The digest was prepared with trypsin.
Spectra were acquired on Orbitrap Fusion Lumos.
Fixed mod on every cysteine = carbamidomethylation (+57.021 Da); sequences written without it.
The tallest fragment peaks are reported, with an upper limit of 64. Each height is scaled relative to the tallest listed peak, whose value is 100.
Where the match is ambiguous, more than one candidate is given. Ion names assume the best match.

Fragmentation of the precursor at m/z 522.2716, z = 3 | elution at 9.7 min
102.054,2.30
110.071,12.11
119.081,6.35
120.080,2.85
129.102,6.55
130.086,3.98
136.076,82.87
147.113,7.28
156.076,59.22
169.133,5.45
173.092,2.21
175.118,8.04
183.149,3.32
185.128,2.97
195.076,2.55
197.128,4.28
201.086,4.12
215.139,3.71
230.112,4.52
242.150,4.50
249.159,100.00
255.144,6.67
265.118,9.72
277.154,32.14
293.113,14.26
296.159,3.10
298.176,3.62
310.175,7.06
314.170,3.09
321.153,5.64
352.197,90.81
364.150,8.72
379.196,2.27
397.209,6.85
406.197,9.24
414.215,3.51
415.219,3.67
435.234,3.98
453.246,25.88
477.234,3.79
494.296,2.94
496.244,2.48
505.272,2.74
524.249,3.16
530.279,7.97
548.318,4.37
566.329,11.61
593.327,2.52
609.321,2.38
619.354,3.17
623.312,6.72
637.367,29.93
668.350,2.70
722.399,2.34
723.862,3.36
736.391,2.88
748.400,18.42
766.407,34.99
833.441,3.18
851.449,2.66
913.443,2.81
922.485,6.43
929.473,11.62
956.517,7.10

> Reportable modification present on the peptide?
No modification to report.

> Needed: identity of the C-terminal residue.
Lysine, K.

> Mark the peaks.
147.113 = y(1) +K, 310.175 = y(2) +Y, 494.296 = y(4) +AL, 609.321 = y(5) +D, 722.399 = y(6) +I, 851.449 = y(7) +E, 922.485 = y(8) +A, 530.279 = y(9)++ +H, 668.350 = y(11)++ +LY, 230.112 = b(2) +TQ, 129.102 = y(1)-H2O, 130.086 = y(1)-NH3, 296.159 = y(5)-H2O++, 833.441 = y(7)-H2O, 723.862 = y(12)-NH3++, 314.170 = int AEI, 414.215 = int LYH, 102.054 = immonium E, 110.071 = immonium H, 136.076 = immonium Y

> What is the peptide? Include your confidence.
- TQLYHAEIDALYK 0.99